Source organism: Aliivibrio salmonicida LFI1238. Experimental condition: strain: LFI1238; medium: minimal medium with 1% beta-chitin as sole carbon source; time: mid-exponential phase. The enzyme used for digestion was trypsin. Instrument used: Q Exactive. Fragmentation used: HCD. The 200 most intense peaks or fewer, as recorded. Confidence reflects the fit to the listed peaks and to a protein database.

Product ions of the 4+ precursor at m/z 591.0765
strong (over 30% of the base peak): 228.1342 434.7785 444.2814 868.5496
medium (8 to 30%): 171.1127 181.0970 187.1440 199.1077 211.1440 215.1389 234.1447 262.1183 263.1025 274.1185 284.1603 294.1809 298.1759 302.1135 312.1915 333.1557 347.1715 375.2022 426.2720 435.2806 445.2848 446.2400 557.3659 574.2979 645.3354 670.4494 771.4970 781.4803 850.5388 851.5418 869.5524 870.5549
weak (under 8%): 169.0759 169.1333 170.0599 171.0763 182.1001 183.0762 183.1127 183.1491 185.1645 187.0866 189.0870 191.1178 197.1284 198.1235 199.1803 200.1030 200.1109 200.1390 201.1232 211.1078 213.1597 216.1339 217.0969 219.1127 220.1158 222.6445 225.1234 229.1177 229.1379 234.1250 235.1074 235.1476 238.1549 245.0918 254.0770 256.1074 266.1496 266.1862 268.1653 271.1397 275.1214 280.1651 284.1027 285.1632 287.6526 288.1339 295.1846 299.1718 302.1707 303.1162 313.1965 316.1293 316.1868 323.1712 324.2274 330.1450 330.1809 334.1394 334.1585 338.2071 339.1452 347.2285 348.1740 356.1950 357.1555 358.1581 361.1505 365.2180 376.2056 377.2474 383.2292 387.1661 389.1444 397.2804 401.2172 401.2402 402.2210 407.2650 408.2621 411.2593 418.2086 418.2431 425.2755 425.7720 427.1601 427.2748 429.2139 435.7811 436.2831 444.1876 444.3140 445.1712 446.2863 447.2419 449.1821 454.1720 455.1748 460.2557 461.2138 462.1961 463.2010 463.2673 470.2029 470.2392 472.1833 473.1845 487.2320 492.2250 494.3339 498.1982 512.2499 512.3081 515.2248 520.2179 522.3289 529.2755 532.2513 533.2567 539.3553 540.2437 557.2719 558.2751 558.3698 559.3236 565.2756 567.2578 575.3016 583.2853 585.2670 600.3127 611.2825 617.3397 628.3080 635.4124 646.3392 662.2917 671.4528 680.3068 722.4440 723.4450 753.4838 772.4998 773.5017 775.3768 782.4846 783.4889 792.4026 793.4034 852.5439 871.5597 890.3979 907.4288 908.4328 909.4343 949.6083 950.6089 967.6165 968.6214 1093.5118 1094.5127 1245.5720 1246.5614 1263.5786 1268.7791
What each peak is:
* 234.1447 = y2 +SK
* 347.2285 = y3 +L
* 444.2814 = y4 +P
* 222.6445 = y4(2+)
* 557.3659 = y5 +L
* 670.4494 = y6 +L
* 771.4970 = y7 +T
* 868.5496 = y8 +P
* 434.7785 = y8(2+)
* 967.6165 = y9 +V
* 1268.7791 = y12 +STI
* 228.1342 = b2 +IN
* 375.2022 = b3 +F
* 446.2400 = b4 +A
* 574.2979 = b5 +Q
* 645.3354 = b6 +A
* 792.4026 = b7 +F
* 907.4288 = b8 +D
* 1093.5118 = b9 +W
* 216.1339 = y2-H2O
* 426.2720 = y4-H2O
* 539.3553 = y5-H2O
* 753.4838 = y7-H2O
* 377.2474 = y7-H2O(2+)
* 850.5388 = y8-H2O
* 425.7720 = y8-H2O(2+)
* 949.6083 = y9-H2O
* 211.1078 = b2-NH3
* 429.2139 = b4-NH3
* 557.2719 = b5-NH3
* 628.3080 = b6-NH3
* 775.3768 = b7-NH3
* 890.3979 = b8-NH3
* 1263.5786 = b11-H2O
* 200.1390 = a2
* 418.2431 = a4
* 617.3397 = a6
* 169.1333 = int. VP-CO
* 171.0763 = int. ST-H2O
* 171.1127 = int. PT-CO
* 181.0970 = int. PT-H2O
* 183.1127 = int. LS-H2O
* 183.1491 = int. LP-CO
* 185.1645 = int. IV-CO
* 187.1440 = int. TI-CO
* 189.0870 = int. ST
* 191.1178 = int. FA-CO
* 197.1284 = int. VP
* 199.1077 = int. PT
* 200.1030 = int. AQ
* 201.1232 = int. LS
* 211.1440 = int. LP
* 213.1597 = int. IV
* 215.1389 = int. TI
* 219.1127 = int. FA
* 234.1250 = int. NF-CO
* 235.1074 = int. FD-CO
* 256.1074 = int. WS-H2O
* 262.1183 = int. NF
* 263.1025 = int. FD
* 271.1397 = int. AQA
* 274.1185 = int. WS
* 280.1651 = int. VPT-H2O
* 284.1603 = int. STI-H2O
* 294.1809 = int. PTL-H2O
* 298.1759 = int. VPT
* 302.1135 = int. DW
* 302.1707 = int. STI
* 312.1915 = int. PTL
* 324.2274 = int. LLP
* 333.1557 = int. NFA
* 334.1394 = int. AFD
* 347.1715 = int. FAQ
* 389.1444 = int. DWS
* 401.2402 = int. STIV
* 411.2593 = int. TIVP
* 418.2086 = int. FAQA
* 425.2755 = int. PTLL
* 449.1821 = int. FDW
* 461.2138 = int. NFAQ
* 462.1961 = int. QAFD
* 520.2179 = int. AFDW
* 522.3289 = int. PTLLP
* 635.4124 = int. PTLLPL
* 182.1001 = int. PT-H2O iso1
* 200.1109 = int. PT iso1
* 220.1158 = int. FA iso1
* 229.1379 = b2 iso1
* 235.1476 = y2 iso1
* 275.1214 = int. WS iso1
* 285.1632 = int. STI-H2O iso1
* 295.1846 = int. PTL-H2O iso1
* 303.1162 = int. DW iso1
* 313.1965 = int. PTL iso1
* 334.1585 = int. NFA iso1
* 348.1740 = int. FAQ iso1
* 376.2056 = b3 iso1
* 427.2748 = y4-H2O iso1
* 435.2806 = y8(2+) iso1
* 435.7811 = y8(2+) iso2
* 436.2831 = y8(2+) iso3
* 445.2848 = y4 iso1
* 446.2863 = y4 iso2
* 447.2419 = b4 iso1
* 463.2010 = int. QAFD iso1
* 558.2751 = b5-NH3 iso1
* 558.3698 = y5 iso1
* 575.3016 = b5 iso1
* 646.3392 = b6 iso1
* 671.4528 = y6 iso1
* 772.4998 = y7 iso1
* 773.5017 = y7 iso2
* 793.4034 = b7 iso1
* 851.5418 = y8-H2O iso1
* 852.5439 = y8-H2O iso2
* 869.5524 = y8 iso1
* 870.5549 = y8 iso2
* 871.5597 = y8 iso3
* 908.4328 = b8 iso1
* 909.4343 = b8 iso2
* 950.6089 = y9-H2O iso1
* 968.6214 = y9 iso1
* 1094.5127 = b9 iso1
Candidate: INFAQAFDWSTIVPTLLPLSK (0.99)
Modified residues: none | Elemental formula: C113H173N25O30 | Theoretical neutral mass: 2360.2780 Da | Error: -0.5 ppm | Explained intensity: 83% | Cleavages seen: 16 of 20 | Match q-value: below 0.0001 | Protein: Extracellular protein (VSAL_II0252, B6EQM9) | Taxon: Aliivibrio salmonicida | Neutral mass: 2360.277 Da | Residues whose order the peaks leave open: I1-N2, S10-I12, S20-K21